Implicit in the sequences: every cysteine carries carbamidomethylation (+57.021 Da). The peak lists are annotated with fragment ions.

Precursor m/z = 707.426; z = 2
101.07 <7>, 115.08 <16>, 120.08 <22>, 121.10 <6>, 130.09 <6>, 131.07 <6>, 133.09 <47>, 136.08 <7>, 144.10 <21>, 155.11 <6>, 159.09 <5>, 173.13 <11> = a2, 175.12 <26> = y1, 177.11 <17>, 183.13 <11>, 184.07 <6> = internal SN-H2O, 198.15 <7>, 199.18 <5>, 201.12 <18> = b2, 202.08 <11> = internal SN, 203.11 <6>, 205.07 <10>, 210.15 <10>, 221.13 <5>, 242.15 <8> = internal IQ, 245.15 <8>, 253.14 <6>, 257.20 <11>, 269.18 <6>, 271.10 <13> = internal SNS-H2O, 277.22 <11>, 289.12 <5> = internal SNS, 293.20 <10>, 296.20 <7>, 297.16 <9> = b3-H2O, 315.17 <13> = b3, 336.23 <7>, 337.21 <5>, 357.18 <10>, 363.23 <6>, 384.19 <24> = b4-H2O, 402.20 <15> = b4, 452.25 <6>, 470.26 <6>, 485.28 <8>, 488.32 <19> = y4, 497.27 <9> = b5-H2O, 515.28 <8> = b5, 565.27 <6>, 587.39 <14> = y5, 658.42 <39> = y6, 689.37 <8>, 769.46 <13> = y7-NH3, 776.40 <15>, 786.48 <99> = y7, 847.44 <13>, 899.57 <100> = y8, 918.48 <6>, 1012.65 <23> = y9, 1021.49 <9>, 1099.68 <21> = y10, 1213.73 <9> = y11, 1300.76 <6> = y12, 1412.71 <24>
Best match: LSNSLIQAVSLLR
Confidence: near certain, 99%
PTMs: none; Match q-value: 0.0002

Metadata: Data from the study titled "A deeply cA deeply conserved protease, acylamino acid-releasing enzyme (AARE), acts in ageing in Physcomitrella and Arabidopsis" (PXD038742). Enzymatic digestion was performed using trypsin. The experiment used Q Exactive as its mass spectrometer.